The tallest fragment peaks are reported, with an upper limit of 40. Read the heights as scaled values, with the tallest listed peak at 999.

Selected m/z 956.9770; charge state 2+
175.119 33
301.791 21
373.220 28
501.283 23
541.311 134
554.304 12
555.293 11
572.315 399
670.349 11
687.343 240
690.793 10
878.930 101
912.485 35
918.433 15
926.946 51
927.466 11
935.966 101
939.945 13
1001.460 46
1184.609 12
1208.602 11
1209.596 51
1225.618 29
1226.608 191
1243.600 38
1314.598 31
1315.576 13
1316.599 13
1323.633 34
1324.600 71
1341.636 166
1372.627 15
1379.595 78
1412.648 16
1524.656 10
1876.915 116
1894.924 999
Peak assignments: y1 +R (175.12); y5 (501.28); y6 +A (572.32); y7 +D (687.34); y10 +AQD (1001.46); y12 +LE (1243.60); y13 +E (1372.63); y16++ +RVE (878.93); b4 (541.31); b7 +ELE (912.49); b10 +AQD (1226.61); b11 +D (1341.64); b12 +A (1412.65); y6-H2O (554.30); y6-NH3 (555.29); b10-H2O (1208.60); b10-NH3 (1209.60); b11-H2O (1323.63); b11-NH3 (1324.60)
First choice: RRVEELEAQDDAPAASR
Assignment confidence: very strong
Other contenders: none
PTMs: none; Precursor mass error: -0.2 ppm; Intensity explained: 51%; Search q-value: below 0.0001; Neutral mass: 1911.939 Da

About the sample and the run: The specimen is from Sordaria macrospora. Protease for the digest: trypsin.